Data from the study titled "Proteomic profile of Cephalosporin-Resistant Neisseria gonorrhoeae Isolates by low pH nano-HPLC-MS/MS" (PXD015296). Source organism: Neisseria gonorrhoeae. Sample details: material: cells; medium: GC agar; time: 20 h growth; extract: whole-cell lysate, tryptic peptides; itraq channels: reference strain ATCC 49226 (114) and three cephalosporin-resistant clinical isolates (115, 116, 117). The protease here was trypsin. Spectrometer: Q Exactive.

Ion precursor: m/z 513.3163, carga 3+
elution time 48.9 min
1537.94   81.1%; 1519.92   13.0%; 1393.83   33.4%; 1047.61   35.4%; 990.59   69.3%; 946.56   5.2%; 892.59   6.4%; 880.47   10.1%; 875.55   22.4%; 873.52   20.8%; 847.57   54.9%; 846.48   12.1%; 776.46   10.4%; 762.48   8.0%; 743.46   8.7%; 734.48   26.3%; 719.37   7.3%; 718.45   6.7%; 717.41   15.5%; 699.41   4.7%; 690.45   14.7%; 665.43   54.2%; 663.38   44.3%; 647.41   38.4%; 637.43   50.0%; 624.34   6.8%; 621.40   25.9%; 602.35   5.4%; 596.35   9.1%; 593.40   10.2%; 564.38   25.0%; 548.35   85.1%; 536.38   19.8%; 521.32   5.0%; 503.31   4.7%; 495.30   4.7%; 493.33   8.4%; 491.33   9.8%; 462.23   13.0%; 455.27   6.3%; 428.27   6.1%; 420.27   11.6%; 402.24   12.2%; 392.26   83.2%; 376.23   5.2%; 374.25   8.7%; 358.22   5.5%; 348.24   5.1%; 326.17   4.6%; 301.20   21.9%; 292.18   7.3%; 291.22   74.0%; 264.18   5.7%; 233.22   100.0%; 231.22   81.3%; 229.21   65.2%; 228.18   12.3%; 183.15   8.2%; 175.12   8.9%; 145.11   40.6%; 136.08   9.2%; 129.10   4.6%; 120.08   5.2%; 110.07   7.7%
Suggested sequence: [iTRAQ4plex]-FK[iTRAQ4plex]TPLDGVTK[iTRAQ4plex] (99%)
Theoretical neutral mass: 1536.9241 Da; Error: +1.9 ppm; From protein: Glutamate--tRNA ligase (gltX, Q5F5J8); Position in protein: 147-156; Order taken from the database: none
Assignments: 120.08 imm(F); 145.11 cleaved tag; 264.18 a1+; 291.22 y1+; 292.18 b1+; 326.17 internal PLD; 374.25 y2-H2O+; 392.26 y2+; 491.33 y3+; 536.38 a2+; 548.35 y4+; 564.38 b2+; 637.43 a3+; 647.41 b3-H2O+; 663.38 y5+; 665.43 b3+; 734.48 a4+; 762.48 b4+; 776.46 y6+; 873.52 y7+; 990.59 b6+; 1047.61 b7+; 1537.94 precursor+